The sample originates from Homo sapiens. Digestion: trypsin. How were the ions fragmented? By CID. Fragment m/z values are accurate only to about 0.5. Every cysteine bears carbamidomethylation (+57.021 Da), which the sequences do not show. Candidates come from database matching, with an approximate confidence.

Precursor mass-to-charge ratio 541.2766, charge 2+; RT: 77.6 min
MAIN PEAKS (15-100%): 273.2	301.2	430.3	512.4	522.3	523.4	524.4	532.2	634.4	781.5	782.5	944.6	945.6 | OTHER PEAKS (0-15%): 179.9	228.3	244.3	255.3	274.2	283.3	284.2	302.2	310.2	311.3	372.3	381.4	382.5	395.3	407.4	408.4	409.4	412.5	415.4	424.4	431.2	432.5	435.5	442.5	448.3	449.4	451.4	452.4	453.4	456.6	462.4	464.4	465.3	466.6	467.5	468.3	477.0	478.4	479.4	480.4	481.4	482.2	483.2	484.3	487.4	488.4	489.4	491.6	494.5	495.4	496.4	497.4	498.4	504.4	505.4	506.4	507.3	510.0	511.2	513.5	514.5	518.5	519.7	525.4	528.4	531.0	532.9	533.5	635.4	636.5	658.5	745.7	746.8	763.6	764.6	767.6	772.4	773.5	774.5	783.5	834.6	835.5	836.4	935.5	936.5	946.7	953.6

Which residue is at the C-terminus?
Lysine (K)

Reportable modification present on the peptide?
No.

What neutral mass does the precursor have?
The m/z less the proton mass (1.00728), all multiplied by 2, is 1080.539 Da.

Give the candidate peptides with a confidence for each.
HYFPINYK (prob. 0.99)

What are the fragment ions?
a2: 273.2
b2-H2O: 283.3
b2: 301.2
y2: 310.2
y3: 424.4
b3-H2O: 430.3
b3: 448.3
b3 iso1: 449.4
precursor-H2O++: 532.2
y5: 634.4
y5 iso1: 635.4
b5: 658.5
b6: 772.4
b6 iso1: 773.5
y6: 781.5
y6 iso1: 782.5
b7: 935.5
b7 iso1: 936.5
y7: 944.6
y7 iso1: 945.6

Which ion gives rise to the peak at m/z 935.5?
At m/z 935.5: b7, corresponding to the first 7 residues (HYFPINY), charge 1+.

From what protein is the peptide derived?
Interleukin-34 (IL34, Q6ZMJ4), residues 56 to 63.